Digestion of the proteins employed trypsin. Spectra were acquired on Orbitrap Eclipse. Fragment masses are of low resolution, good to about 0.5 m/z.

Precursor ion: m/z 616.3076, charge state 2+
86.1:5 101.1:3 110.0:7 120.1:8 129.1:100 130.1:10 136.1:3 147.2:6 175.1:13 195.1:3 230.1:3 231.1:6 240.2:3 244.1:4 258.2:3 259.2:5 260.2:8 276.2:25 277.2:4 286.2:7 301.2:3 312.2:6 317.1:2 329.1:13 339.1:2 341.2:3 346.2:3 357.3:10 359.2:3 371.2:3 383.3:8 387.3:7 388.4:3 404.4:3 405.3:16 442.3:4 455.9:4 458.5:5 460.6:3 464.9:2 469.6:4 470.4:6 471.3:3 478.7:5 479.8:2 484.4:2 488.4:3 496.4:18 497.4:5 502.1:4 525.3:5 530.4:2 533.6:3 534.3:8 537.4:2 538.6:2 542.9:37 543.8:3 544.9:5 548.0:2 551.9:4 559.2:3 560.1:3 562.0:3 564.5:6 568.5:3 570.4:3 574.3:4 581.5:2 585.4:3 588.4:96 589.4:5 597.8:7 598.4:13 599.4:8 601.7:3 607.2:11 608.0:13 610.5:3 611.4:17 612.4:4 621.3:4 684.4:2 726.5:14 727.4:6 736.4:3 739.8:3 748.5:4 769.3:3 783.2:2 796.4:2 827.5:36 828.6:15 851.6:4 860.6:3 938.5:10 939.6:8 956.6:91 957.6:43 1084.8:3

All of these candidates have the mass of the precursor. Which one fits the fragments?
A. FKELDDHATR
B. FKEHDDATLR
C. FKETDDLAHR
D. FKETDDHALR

Choice C, FKETDDLAHR. Matches among the b and y ions: 13 for A, 10 for B, 16 for C and 14 for D.

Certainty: near certain
Peak annotations:
956.6,y8
957.6,y8 isotope
542.9,y9++
827.5,y7
276.2,b2
496.4,y4
611.4,y5
405.3,b3
828.6,y7 isotope
726.5,y6
175.1,y1
607.2,prec-H2O++
938.5,y8-H2O
383.3,y3
387.3,b3-H2O
312.2,y2
727.4,y6 isotope
86.1,immonium L/I
259.2,b2-NH3
497.4,y4 isotope
621.3,b5
612.4,y5 isotope
488.4,b4-H2O
258.2,b2-H2O
736.4,b6